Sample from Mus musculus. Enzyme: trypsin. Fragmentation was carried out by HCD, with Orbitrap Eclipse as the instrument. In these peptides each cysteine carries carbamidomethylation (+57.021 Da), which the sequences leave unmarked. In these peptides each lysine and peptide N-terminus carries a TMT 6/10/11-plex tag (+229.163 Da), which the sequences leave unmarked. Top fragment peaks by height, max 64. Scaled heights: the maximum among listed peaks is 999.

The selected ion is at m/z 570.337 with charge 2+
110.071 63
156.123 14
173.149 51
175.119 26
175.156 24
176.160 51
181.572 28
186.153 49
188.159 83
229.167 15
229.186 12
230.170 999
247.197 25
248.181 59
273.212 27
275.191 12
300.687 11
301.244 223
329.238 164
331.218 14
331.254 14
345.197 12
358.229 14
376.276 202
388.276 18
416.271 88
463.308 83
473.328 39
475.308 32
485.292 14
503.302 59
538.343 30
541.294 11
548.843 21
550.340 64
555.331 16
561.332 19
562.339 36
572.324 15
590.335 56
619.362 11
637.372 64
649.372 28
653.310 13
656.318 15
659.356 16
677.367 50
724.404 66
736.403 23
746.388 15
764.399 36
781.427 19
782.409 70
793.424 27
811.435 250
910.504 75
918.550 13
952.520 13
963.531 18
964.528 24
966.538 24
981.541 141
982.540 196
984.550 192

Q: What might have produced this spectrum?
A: VSSSSSK (confidence 0.99)

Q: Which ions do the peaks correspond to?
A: tag ion 230.17, a_1 301.24, b_1 329.24, y_1 376.28, a_2 388.28, b_2 416.27, y_2 463.31, a_3 475.31, b_3-H2O 485.29, b_3 503.30, y_3 550.34, precursor-H2O++ 561.33, a_4 562.34, b_4-H2O 572.32, b_4 590.34, y_4-H2O 619.36, y_4 637.37, a_5 649.37, b_5-H2O 659.36, b_5 677.37, y_5 724.40, a_6 736.40, b_6-H2O 746.39, b_6 764.40, y_6-H2O 793.42, y_6 811.44

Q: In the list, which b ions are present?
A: b1, b2, b3, b4, b5 and b6.

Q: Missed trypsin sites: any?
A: No, none.

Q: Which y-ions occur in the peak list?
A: y1, y2, y3, y4, y5 and y6.

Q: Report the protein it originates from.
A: Serine and arginine-rich splicing factor 4 (Srsf4, Q542V3), residues 387 to 393.